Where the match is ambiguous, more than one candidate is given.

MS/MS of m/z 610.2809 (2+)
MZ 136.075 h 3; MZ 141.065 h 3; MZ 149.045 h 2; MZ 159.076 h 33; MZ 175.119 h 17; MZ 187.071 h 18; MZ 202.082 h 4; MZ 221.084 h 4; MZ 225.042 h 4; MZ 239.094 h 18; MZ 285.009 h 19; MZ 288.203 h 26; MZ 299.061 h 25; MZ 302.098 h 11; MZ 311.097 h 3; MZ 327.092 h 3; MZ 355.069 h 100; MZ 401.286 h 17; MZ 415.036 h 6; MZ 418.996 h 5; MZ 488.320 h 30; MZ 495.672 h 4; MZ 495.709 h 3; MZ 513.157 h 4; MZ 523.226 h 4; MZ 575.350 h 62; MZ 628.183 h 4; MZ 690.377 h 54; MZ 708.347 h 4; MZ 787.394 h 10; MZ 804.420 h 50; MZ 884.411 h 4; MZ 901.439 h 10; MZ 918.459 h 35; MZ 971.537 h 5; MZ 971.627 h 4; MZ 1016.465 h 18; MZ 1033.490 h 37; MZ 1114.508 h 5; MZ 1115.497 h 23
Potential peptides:
#1 DADNNDSSIIR, near certain, 99%
Elemental formula: C47H78N16O22; Calculated monoisotopic mass: 1218.5477 Da; Intensity explained: 63%; Backbone bonds with an ion: 9 of 10; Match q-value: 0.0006; Protein match: AP complex subunit beta (SS50377_11226, V6M5H2); Order not fixed by the main ion series: D1-A2
Assignments:
175.119  y(1)
288.203  y(2)
401.286  y(3)
488.320  y(4)
575.350  y(5)
690.377  y(6)
804.420  y(7)
918.459  y(8)
1033.490  y(9)
187.071  b(2)
302.098  b(3)
787.394  y(7)-NH3
901.439  y(8)-NH3
1016.465  y(9)-NH3
513.157  b(5)-NH3
628.183  b(6)-NH3
159.076  a(2)

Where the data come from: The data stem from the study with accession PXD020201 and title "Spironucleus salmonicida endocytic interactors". Origin (species): Spironucleus salmonicida. Sample details: extract: native anti-HA co-immunoprecipitation eluate. The protease here was trypsin. Data were collected on Orbitrap Fusion Lumos.